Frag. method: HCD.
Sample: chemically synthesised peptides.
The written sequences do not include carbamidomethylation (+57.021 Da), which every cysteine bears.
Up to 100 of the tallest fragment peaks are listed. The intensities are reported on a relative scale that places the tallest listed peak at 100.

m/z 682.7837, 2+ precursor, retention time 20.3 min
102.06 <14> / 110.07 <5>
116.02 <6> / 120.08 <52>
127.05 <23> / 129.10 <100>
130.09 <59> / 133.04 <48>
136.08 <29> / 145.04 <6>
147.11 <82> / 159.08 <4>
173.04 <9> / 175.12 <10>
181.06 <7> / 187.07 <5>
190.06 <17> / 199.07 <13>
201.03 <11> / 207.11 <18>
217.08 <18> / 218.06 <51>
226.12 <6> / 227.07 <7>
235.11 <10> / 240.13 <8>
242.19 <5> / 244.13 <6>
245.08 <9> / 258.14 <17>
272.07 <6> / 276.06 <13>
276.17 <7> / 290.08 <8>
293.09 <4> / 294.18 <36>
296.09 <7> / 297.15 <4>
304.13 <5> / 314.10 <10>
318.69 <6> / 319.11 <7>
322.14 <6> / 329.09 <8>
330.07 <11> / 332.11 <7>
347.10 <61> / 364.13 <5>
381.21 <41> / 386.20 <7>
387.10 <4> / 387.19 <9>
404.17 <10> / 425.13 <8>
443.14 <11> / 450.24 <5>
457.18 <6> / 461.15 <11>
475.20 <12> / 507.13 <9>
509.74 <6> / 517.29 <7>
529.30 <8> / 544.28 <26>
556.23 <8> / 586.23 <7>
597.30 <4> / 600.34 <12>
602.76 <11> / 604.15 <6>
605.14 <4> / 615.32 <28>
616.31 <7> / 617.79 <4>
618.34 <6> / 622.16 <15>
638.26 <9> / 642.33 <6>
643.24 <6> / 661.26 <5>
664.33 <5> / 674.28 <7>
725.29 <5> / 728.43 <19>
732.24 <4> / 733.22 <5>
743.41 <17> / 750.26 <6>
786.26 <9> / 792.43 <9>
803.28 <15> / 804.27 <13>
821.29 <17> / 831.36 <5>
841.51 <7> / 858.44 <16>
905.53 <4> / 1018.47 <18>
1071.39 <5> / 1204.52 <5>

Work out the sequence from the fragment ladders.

Taking the precursor at m/z 682.7837 with its charge of 2+, we get a neutral mass of 1363.553 Da.

y series, read from the C-terminus, starting from water plus a proton (19.018):
y1 147.11: +128.09 = K
y2 294.18: +147.07 = F
y3 381.21: +87.03 = S
y4 544.28: +163.07 = Y
y5 615.32: +71.04 = A
y6 743.41: +128.09 = K
y7 858.44: +115.03 = D
y8 1018.47: +160.03 = C(+57.02)
y10 1204.52: +186.05 = a gap that could be A + D, or E + G
The gap from the last y ion to the whole peptide (MH+) is 160.04, which corresponds to C(+57.02)

The b series is read from the N-terminus and starts from a proton (1.007):
b2 218.06: +217.05 = a gap that could be C(+57.02) + G
b3 347.10: +129.04 = E
b4 507.13: +160.03 = C(+57.02)
b5 622.16: +115.03 = D
b6 750.26: +128.10 = K
b7 821.29: +71.03 = A
b9 1071.39: +250.10 = a gap that could be S + Y
Subtracting water and the last b ion from MH+: 275.16 = a gap that could be F + K

b 218.06 plus y 1204.52 differs from the neutral mass plus two protons by 57.01 = G

The matched sequence, CGECDKAYSFK, has a theoretical mass of 1363.554 Da.

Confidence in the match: 0.99
What each peak is:
immonium E	102.06
immonium F	120.08
y1-H2O	129.10
y1-NH3	130.09
a1	133.04
immonium Y	136.08
y1	147.11
int. GE-CO	159.08
int. GE	187.07
a2	190.06
int. AY-CO	207.11
b2	218.06
int. AY	235.11
int. DK	244.13
int. EC-H2O	272.07
int. CD	276.06
int. EC	290.08
y2	294.18
int. AYS-H2O	304.13
a3	319.11
int. AYS	322.14
b3-H2O	329.09
b3	347.10
y3	381.21
int. KAYS	450.24
int. CDKA	475.20
b4	507.13
y8^2+	509.74
y4	544.28
y5-H2O	597.30
y10^2+	602.76
b5-H2O	604.15
y5	615.32
b5	622.16
b6-H2O	732.24
b6-NH3	733.22
y6	743.41
b6	750.26
b7-H2O	803.28
b7-NH3	804.27
b7	821.29
y7	858.44
y8	1018.47
b9	1071.39
y10	1204.52